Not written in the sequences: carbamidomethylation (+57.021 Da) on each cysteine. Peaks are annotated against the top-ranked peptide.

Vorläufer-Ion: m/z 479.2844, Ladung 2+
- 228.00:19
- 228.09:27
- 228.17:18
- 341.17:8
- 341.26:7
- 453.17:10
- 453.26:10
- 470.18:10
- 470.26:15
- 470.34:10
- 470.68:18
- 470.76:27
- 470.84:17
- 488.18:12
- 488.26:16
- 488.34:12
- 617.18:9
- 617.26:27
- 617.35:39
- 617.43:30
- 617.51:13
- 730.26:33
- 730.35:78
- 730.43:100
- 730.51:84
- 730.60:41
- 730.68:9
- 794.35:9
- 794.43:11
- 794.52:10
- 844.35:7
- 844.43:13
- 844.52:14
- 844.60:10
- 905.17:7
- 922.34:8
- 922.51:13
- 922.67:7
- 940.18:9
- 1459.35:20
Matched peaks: y4 at 488.26 | y5 +E at 617.35 | y6 +L at 730.43 | y7 +N at 844.52 | b2 +LN at 228.09 | b3 +L at 341.17 | b4-NH3 at 453.26 | b7-NH3 at 794.43
Likeliest peptide: LNLEDLLK [99%]
PTMs: none
Chemical formula: C43H76N10O14
Monoisotopic mass: 956.5542 Da
Backbone bonds with an ion: 4 of 7
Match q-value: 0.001
Source protein: IstB-like ATP binding family protein (TS59_0675, A0AAE2JTN0)
Position in protein: 412-419
Peptide ends: one end was not made by the enzyme
Residues the ladder does not order: D5-K8

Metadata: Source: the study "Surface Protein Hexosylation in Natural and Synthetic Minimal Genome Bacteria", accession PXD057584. Organisms in this study: Mycoplasmoides genitalium G37 and Mycoplasma mycoides subsp. capri str. GM12. Sample details: strain: JCVI-Syn3A; material: membrane-enriched cell fraction; genotype: synthetic minimal genome; medium: SP4 medium with 3 mg/mL maltose; time: stationary phase; extract: trypsin/Lys-C digest, C18 cleanup. Proteins were digested with trypsin. What were the spectra measured on? LTQ Orbitrap Velos Pro. MS2 resolution: low (0.5 m/z tolerance).